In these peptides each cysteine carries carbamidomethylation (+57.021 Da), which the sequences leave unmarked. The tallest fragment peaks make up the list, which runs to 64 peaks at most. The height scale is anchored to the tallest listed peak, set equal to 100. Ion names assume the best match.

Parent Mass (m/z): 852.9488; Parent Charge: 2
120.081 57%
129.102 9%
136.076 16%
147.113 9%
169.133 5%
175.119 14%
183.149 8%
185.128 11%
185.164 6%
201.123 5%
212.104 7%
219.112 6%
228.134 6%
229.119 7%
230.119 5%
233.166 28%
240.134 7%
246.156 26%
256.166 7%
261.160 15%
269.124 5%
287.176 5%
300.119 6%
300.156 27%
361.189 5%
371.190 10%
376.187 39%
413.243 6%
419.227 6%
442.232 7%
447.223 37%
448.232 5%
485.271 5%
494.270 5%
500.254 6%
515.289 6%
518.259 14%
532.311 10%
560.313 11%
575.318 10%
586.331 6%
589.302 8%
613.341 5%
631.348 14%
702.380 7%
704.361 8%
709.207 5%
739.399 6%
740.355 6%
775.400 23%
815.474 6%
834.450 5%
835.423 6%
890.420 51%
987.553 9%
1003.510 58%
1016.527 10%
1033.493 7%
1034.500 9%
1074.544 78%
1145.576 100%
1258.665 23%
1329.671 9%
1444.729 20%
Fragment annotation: 175.119 y_1+ +R, 246.156 y_2+ +A, 361.189 y_3+ +D, 575.318 y_5+ +TL, 704.361 y_6+ +E, 775.400 y_7+ +A, 890.420 y_8+ +D, 1003.510 y_9+ +L, 1074.544 y_10+ +A, 1145.576 y_11+ +A, 1258.665 y_12+ +L, 1444.729 y_14+ +DA, 261.160 b_2+ +FL, 376.187 b_3+ +D, 447.223 b_4+ +A, 560.313 b_5+ +L, 631.348 b_6+ +A, 702.380 b_7+ +A, 815.474 b_8+ +L, 613.341 b_6-H2O+, 233.166 a_2+, 419.227 a_4+, 532.311 a_5+, 185.128 internal-AL, 201.123 internal-LD-CO, 229.119 internal-LD, 256.166 internal-ALA, 300.156 internal-LDA, 371.190 internal-DALA, 413.243 internal-LDAL, 120.081 immonium F
Sequence: FLDALAALDAETLDAR, probability 0.99
Modified residues: none; Formula: C75H121N19O26; Monoisotopic mass: 1703.8730 Da; Error: +5.9 ppm; Matched intensity: 76%; Residues whose order the peaks leave open: F1-L2, T12-L13

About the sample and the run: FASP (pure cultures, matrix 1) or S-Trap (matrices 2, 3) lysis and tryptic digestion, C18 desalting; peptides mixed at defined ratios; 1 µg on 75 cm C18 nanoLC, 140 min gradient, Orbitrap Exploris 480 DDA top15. Digestion enzyme: trypsin. Fragment spectra were generated by HCD and measured on Orbitrap Exploris 480.